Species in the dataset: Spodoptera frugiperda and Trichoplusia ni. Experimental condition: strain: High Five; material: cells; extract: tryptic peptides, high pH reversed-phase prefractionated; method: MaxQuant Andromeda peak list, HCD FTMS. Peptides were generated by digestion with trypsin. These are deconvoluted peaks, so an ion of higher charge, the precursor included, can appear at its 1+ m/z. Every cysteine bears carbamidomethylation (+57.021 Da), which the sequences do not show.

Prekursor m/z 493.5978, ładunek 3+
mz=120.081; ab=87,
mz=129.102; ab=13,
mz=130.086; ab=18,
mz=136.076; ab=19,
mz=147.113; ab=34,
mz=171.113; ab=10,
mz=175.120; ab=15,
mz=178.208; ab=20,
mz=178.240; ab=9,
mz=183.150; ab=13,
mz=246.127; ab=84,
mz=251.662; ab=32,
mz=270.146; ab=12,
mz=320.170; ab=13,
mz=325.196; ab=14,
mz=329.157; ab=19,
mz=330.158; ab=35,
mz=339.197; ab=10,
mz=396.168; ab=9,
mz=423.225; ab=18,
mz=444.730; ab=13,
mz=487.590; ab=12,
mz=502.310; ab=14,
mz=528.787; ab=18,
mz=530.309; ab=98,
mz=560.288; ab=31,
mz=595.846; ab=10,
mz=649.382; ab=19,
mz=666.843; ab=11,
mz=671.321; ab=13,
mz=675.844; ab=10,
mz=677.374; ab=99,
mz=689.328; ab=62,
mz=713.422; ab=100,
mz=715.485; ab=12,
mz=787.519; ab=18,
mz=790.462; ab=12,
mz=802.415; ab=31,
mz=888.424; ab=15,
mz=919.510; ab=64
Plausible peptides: {"YRPLFLEHFEK": "secure, 99%"}
Error: -0.1 ppm | Intensity explained: 59% | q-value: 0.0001
Fragment matches:
m/z 147.113: y1 +K
m/z 423.225: y3 +FE
m/z 560.288: y4 +H
m/z 689.328: y5 +E
m/z 802.415: y6 +L
m/z 320.170: b2 +YR
m/z 530.309: b4 +PL
m/z 677.374: b5 +F
m/z 339.197: b5(2+)
m/z 790.462: b6 +L
m/z 919.510: b7 +E
m/z 528.787: b8(2+) +H
m/z 666.843: b10(2+) +FE
m/z 129.102: y1-18
m/z 130.086: y1-17
m/z 671.321: y5-18
m/z 649.382: a5
m/z 487.590: parent-18(3+)
m/z 120.081: imm(F)
m/z 136.076: imm(Y)